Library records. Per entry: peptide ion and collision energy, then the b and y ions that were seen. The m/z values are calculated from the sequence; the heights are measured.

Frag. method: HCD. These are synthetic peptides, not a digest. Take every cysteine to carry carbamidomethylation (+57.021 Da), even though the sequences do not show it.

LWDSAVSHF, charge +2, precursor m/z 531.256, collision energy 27
166.086  34 "y1"; 300.171  34 "b2"; 303.145  10 "y2"; 390.177  13 "y3"; 415.198  7 "b3";
448.717  16 "b8^2+"; 474.714  7 "y8^2+"; 489.246  9 "y4"; 560.283  8 "y5"; 647.315  19 "y6";
762.342  100 "y7"; 896.426  14 "b8"; 948.421  23 "y8"

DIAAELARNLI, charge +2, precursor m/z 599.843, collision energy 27
132.102  18 "y1"; 229.118  87 "b2"; 245.186  22 "y2"; 300.155  82 "b3"; 359.229  5 "y3";
371.193  33 "b4"; 414.751  3 "y7^2+"; 420.732  12 "b8^2+"; 477.754  20 "b9^2+"; 485.788  12 "y9^2+";
500.235  29 "b5"; 515.330  31 "y4"; 534.296  15 "b10^2+"; 586.367  72 "y5"; 613.319  14 "b6";
684.356  5 "b7"; 699.451  61 "y6"; 828.494  73 "y7"; 840.457  21 "b8"; 899.531  74 "y8";
954.500  55 "b9"; 970.568  100 "y9"; 1067.584  19 "b10"

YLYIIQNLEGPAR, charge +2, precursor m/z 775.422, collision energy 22
175.119  7 "y1"; 277.155  54 "b2"; 343.209  14 "y3"; 400.230  55 "y4"; 440.218  68 "b3";
499.275  6 "y9^2+"; 529.273  33 "y5"; 553.302  48 "b4"; 555.817  4 "y10^2+"; 637.349  65 "y11^2+";
642.357  15 "y6"; 666.386  26 "b5"; 693.891  4 "y12^2+"; 756.400  44 "y7"; 794.445  10 "b6";
884.458  84 "y8"; 908.488  7 "b7"; 997.543  100 "y9"; 1021.572  10 "b8"; 1110.627  44 "y10";
1150.614  15 "b9"; 1207.636  5 "b10"; 1273.690  37 "y11"; 1375.726  4 "b12"

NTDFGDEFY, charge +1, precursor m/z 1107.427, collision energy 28
182.081  9 "y1"; 216.098  100 "b2"; 329.150  23 "y2"; 331.125  80 "b3"; 458.192  4 "y3";
478.193  27 "b4"; 535.215  21 "b5"; 630.241  4 "y5"; 650.242  35 "b6"; 777.309  18 "y6";
779.284  48 "b7"; 892.336  4 "y7"; 993.384  2 "y8"

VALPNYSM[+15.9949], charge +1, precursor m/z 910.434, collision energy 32
166.053  10 "y1"; 171.113  6 "b2"; 253.085  12 "y2"; 284.197  3 "b3"; 416.149  18 "y3";
530.192  5 "y4"; 627.244  100 "y5"; 658.356  5 "b6"; 740.328  13 "y6"

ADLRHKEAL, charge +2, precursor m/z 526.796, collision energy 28
132.102  5 "y1"; 187.071  2 "b2"; 203.139  5 "y2"; 332.182  2 "y3"; 361.209  14 "b6^2+";
377.222  4 "y6^2+"; 425.730  37 "b7^2+"; 433.764  100 "y7^2+"; 456.257  4 "b4"; 460.277  5 "y4";
461.249  54 "b8^2+"; 491.277  2 "y8^2+"; 593.315  4 "b5"; 597.336  4 "y5"; 721.410  11 "b6";
850.453  7 "b7"

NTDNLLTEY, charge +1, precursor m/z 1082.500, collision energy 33
182.081  3 "y1"; 216.098  48 "b2"; 311.124  2 "y2"; 331.125  37 "b3"; 412.171  3 "y3";
445.168  63 "b4"; 558.252  100 "b5"; 671.336  9 "b6"; 772.384  3 "b7"; 901.426  1 "b8"

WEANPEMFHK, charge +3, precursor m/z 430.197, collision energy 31
147.113  20 "y1"; 281.644  5 "y4^2+"; 284.172  63 "y2"; 316.129  38 "b2"; 387.166  16 "b3";
394.692  87 "y6^2+"; 431.240  38 "y3"; 451.713  7 "y7^2+"; 501.209  38 "b4"; 551.753  3 "y9^2+";
562.281  100 "y4"; 598.262  8 "b5"; 691.323  30 "y5"; 788.376  71 "y6"; 902.419  8 "y7"

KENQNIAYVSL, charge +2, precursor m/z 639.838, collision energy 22
132.102  8 "y1"; 219.134  100 "y2"; 318.202  19 "y3"; 364.190  1 "b6^2+"; 399.709  13 "b7^2+";
481.241  54 "b8^2+"; 500.246  2 "b4"; 530.775  38 "b9^2+"; 552.303  8 "y5"; 574.291  39 "b10^2+";
614.289  2 "b5"; 727.373  18 "b6"; 798.410  47 "b7"; 961.474  89 "b8"; 1060.542  96 "b9";
1147.574  7 "b10"